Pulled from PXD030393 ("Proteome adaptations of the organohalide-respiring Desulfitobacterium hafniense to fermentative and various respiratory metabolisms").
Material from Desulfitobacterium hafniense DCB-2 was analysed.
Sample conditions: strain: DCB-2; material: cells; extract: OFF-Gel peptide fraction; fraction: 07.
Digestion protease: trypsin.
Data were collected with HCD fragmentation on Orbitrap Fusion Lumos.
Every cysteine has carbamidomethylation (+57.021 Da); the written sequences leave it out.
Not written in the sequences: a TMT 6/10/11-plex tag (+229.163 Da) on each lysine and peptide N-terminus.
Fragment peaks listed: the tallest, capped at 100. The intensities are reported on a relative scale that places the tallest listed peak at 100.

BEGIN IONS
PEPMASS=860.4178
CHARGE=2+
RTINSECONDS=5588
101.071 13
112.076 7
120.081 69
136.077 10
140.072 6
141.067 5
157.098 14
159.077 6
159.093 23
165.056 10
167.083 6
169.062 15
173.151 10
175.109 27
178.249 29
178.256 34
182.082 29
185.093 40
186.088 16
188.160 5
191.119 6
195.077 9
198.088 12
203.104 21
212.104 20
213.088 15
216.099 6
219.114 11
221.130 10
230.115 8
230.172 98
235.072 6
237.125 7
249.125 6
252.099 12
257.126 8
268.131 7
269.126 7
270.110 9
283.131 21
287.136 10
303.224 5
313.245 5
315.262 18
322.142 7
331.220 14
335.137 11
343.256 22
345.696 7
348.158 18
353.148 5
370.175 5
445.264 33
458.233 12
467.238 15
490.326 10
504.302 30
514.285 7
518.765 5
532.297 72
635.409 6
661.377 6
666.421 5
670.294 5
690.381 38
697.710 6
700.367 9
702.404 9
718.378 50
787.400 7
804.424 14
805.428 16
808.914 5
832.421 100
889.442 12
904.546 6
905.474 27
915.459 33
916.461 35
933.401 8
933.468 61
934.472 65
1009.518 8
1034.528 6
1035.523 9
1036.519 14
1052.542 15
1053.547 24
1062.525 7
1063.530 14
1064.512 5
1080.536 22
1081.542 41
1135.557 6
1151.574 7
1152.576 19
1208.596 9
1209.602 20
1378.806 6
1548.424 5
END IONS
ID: TNSWNTFAGQTTY
Match confidence: high, 99%
Backbone bonds with an ion: 11 of 12; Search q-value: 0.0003; Protein match: Basic membrane lipoprotein (Dhaf_2259, B8FSS9); Location: 302-314; Taxon: Desulfitobacterium hafniense; Observed mass: 1718.821 Da; Peptide ends: one end was not made by the enzyme; Order not shown by the fragments: Q10-T11
What each peak is: 101.071 is Q immonium, 120.081 is F immonium, 136.077 is Y immonium, 159.093 is W immonium, 182.082 is y1, 230.172 is whole tag, 257.126 is int. AGQ, 269.126 is int. GQT-H2O, 283.131 is y2, 287.136 is int. GQT, 303.224 is a1, 331.220 is b1, 445.264 is b2, 504.302 is a3, 514.285 is b3-H2O, 532.297 is b3, 690.381 is a4, 700.367 is b4-H2O, 718.378 is b4, 804.424 is a5, 832.421 is b5, 905.474 is a6, 915.459 is b6-H2O, 916.461 is b6-H2O 13C, 933.468 is b6, 934.472 is b6 13C, 1052.542 is a7, 1062.525 is b7-H2O, 1080.536 is b7, 1151.574 is b8, 1208.596 is b9